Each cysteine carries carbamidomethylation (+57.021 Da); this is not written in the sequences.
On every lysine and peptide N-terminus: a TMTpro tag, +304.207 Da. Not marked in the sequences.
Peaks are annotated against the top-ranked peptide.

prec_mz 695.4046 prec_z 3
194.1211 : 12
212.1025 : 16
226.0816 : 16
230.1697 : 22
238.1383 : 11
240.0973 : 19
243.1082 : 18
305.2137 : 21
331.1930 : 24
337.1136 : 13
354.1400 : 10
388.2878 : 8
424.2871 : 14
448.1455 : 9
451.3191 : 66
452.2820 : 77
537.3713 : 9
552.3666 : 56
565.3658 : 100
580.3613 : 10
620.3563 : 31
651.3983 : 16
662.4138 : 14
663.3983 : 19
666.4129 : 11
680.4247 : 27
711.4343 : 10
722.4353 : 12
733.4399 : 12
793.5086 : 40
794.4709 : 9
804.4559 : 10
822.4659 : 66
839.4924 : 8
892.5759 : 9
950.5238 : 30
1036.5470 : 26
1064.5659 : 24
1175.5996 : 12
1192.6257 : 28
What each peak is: 243.1082 (internal-QN) | 305.2137 (tag ion) | 424.2871 (a1) | 451.3191 (y1) | 452.2820 (b1) | 537.3713 (a2) | 552.3666 (y2) | 565.3658 (b2) | 662.4138 (y3-H2O) | 663.3983 (y3-NH3) | 666.4129 (a3) | 680.4247 (y3) | 793.5086 (y4) | 794.4709 (a4) | 804.4559 (b4-H2O) | 822.4659 (b4) | 892.5759 (y5) | 950.5238 (b5) | 1064.5659 (b6) | 1175.5996 (b7-NH3) | 1192.6257 (b7)
Suggested sequence: FLEQQNQVLQTK (0.99)
Mods: only the fixed ones
Elemental formula: C81[13C]14H156N20[15N]4O27
Calculated mass: 2083.1923 Da
Backbone bonds with an ion: 10 of 11
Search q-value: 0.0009

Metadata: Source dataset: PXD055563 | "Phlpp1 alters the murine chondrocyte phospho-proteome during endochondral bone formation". Source organism: Mus musculus. The sample: material: chondrocytes; extract: total protein (unenriched); fraction: 12. enzyme=trypsin. Instrument | Orbitrap Fusion Lumos.